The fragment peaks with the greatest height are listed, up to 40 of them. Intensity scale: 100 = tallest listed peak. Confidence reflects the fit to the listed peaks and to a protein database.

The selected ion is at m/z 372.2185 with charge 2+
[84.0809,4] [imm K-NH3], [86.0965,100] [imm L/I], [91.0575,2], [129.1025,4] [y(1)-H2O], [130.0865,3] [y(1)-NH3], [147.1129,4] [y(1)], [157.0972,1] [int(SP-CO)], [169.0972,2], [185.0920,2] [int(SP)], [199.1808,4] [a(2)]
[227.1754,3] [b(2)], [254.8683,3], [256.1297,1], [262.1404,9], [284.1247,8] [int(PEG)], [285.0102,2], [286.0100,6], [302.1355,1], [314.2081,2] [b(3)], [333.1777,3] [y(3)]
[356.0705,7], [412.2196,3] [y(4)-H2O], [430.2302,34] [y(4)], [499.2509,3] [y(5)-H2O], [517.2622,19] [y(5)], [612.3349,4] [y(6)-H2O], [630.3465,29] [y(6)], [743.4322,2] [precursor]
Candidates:
1. LISPEGK: low, 50%
2. LSIPEGK: very low, 15%
3. ITVPEGK: very low, 5%
Precursor neutral mass: 742.422 Da

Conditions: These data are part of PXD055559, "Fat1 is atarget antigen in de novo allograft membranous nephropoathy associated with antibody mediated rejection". The sample comes from Homo sapiens. The digesting enzyme was trypsin. Instrument | Q Exactive.